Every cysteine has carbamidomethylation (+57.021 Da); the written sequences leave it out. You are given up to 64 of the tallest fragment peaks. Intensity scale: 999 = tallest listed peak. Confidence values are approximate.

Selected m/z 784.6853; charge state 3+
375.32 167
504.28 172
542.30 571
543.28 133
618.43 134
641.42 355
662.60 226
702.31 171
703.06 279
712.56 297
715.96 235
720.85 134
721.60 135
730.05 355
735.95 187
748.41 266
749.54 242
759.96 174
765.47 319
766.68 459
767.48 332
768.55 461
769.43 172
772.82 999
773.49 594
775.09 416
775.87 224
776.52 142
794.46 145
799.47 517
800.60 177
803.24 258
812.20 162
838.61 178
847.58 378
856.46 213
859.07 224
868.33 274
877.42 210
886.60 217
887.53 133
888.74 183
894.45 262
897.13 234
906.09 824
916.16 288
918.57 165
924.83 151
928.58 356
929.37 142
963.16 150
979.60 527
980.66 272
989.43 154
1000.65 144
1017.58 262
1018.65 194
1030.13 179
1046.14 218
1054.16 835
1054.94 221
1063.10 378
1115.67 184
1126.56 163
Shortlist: {"NLFENFENNDDNSSAVFTFK": "99%"}
Theoretical neutral mass: 2351.0342 Da; Error: -0.1 ppm; Bonds covered: 15 of 19; Source protein: Uncharacterized protein (CGI_10023968, K1QG73); Protein's organism: Magallana gigas
Assigned peaks:
375.32	b3
504.28	b4
542.30	y4
543.28	y4 M+1
618.43	b5
641.42	y5
712.56	y6
730.05	y13²⁺
748.41	b6-NH3
765.47	b6
768.55	b13-H2O²⁺
794.46	y14²⁺
799.47	y7
800.60	y7 M+1
847.58	b15-H2O²⁺
856.46	b15²⁺
877.42	b7-NH3
886.60	y8
887.53	y8 M+1
894.45	b7
906.09	b16²⁺
979.60	b17²⁺
989.43	y17²⁺
1000.65	y9
1030.13	b18²⁺
1063.10	y18²⁺
1115.67	y10

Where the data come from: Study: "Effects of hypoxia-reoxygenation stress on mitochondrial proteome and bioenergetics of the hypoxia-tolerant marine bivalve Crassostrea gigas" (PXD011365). The sample was sourced from Magallana gigas. Sample conditions: material: gill mitochondria; extract: phosphoprotein-enriched mitochondrial proteins. The peptides result from digestion with trypsin. For these spectra the fragmentation method was CID. The fragment scans are low resolution (about ±0.5 m/z).